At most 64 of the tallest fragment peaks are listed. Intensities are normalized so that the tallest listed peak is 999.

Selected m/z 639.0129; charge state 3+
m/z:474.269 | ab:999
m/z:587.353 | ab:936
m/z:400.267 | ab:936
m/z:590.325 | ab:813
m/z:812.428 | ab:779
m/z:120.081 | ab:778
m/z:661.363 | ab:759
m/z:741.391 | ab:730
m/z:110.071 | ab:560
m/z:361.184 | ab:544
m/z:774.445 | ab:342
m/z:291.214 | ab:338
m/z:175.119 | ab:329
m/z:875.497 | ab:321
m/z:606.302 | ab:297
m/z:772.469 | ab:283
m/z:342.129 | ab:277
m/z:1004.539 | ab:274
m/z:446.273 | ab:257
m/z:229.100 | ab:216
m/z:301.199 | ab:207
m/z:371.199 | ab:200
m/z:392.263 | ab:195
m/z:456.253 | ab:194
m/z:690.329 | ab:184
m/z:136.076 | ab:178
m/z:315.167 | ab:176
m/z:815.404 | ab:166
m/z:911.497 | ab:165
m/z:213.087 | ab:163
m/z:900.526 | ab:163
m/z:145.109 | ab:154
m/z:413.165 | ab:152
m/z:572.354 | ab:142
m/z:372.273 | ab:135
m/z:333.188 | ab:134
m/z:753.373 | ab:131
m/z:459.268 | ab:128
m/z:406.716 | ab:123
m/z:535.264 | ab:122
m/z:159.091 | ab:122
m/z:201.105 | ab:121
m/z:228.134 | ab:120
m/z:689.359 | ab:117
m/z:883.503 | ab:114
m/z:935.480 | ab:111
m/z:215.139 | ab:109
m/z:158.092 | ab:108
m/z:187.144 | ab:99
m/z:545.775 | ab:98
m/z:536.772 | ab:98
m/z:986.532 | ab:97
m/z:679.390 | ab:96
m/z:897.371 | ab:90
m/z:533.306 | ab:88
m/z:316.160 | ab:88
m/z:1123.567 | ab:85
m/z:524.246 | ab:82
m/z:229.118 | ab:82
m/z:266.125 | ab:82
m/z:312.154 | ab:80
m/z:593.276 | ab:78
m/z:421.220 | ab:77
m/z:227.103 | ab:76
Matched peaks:
* 175.119 = y1+ +R
* 333.188 = y3+ +GT
* 446.273 = y4+ +L
* 533.306 = y5+ +S
* 590.325 = y6+ +G
* 661.363 = y7+ +A
* 774.445 = y8+ +L
* 875.497 = y9+ +T
* 1004.539 = y10+ +E
* 301.199 = b2+ +[iTRAQ4plex]-GV
* 400.267 = b3+ +V
* 741.391 = b6+ +PED
* 812.428 = b7+ +A
* 911.497 = b8+ +V
* 158.092 = y1-NH3+
* 316.160 = y3-NH3+
* 986.532 = y10-H2O+
* 1123.567 = b10-H2O+
* 372.273 = a3+
* 883.503 = a8+
* 187.144 = int(TL-CO)
* 215.139 = int(TL)
* 227.103 = int(PE)
* 229.118 = int(VE)
* 315.167 = int(GSLG)
* 342.129 = int(PED)
* 413.165 = int(PEDA)
* 145.109 = intact tag
Best match: [iTRAQ4plex]-GVVPEDAVETLAGSLGTR
Confidence in the match: almost certain
Other possibilities: n/a
PTMs: an iTRAQ 4-plex tag on the N-terminus | Precursor mass error: -0.6 ppm | Explained intensity: 48% | Bonds covered: 13 of 17 | Taxon: Mus musculus

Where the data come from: The sample was prepared from Mus musculus. Sample details: material: sperm; itraq mix: Cmtm4 knockout and wild type. Digestion: trypsin. Instrument: Q Exactive.